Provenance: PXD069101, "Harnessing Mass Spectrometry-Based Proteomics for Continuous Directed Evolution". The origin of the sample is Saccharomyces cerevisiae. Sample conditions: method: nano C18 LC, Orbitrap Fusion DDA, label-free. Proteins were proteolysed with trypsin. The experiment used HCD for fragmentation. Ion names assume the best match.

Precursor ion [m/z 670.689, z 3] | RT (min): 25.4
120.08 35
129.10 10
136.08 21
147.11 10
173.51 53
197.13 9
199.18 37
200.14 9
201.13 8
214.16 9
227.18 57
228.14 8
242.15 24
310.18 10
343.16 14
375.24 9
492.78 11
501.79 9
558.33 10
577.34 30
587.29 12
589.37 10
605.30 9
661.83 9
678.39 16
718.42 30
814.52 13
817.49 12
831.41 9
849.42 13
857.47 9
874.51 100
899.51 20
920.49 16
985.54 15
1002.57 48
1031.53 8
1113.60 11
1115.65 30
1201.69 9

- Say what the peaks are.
  imm. F 120.08
y1-H2O 129.10
imm. Y 136.08
y1 147.11
a2 214.16
b2 242.15
y2 310.18
y5 577.34
b5-H2O 587.29
b5 605.30
y6 678.39
b7-H2O 831.41
b7 849.42
y8 920.49
y9-NH3 1031.53

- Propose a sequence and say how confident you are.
  QIEFSPFLQNQTPGIYK (prob. 0.99)

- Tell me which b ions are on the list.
  b2, b5 and b7.

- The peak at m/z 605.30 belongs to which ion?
  mz=605.30; ion=b5; description=the first 5 residues (QIEFS), charge 1+